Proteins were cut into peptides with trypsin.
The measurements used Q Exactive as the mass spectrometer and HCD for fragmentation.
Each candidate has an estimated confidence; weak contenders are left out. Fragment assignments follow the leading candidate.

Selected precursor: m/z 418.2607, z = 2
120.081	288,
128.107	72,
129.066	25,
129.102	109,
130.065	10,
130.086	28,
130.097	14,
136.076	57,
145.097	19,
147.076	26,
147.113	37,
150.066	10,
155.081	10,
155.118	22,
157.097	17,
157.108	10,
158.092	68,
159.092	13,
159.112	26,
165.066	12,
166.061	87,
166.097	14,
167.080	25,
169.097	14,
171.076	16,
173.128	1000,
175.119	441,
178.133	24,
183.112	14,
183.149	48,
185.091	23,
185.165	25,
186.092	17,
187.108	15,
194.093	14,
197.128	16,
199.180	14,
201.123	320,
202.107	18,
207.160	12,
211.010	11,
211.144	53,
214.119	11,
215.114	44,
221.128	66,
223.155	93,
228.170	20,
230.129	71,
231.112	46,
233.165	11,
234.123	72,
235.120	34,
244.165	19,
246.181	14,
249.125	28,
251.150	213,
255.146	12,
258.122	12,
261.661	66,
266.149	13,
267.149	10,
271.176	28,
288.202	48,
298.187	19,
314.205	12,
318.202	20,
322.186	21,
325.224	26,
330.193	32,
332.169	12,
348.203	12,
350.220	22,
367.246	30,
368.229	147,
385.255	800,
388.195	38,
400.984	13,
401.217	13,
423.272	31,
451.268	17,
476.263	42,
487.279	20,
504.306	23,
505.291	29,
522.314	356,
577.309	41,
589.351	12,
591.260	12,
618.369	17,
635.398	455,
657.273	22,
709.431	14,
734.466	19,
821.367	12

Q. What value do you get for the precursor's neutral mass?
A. 834.507 Da, calculated as (m/z − 1.00728) × 2.

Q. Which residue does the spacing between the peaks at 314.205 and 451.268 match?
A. The distance between the peaks is 137.063, which fits the residue mass of histidine (H), 137.059.

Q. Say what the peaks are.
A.
y1+	175.119
y2+	288.202
y3+	385.255
y4+	522.314
y4++	261.661
y5+	635.398
y5++	318.202
y6+	734.466
b2+	201.123
b3+	314.205
b4+	451.268
y1-H2O+	157.108
y1-NH3+	158.092
y2-NH3+	271.176
y3-H2O+	367.246
y3-NH3+	368.229
y4-H2O+	504.306
y4-NH3+	505.291
y5-NH3+	618.369
b2-H2O+	183.112
a2+	173.128
a4+	423.272
internal-PL-CO	183.149
internal-PL	211.144
internal-LH-CO	223.155
internal-HP	235.120
internal-LH	251.150
internal-LHP	348.203
internal-VLH	350.220

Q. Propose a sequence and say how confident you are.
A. TVLHPLR (near certain, 99%)

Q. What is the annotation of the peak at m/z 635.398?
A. m/z 635.398 is y5+: the last 5 residues (LHPLR), charge 1+.

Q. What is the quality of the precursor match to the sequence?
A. Theoretical m/z = 418.2611, thus error = -0.9 ppm.

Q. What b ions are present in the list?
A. b2, b3 and b4.

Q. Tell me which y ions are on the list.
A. y1, y2, y3, y4, y5 and y6.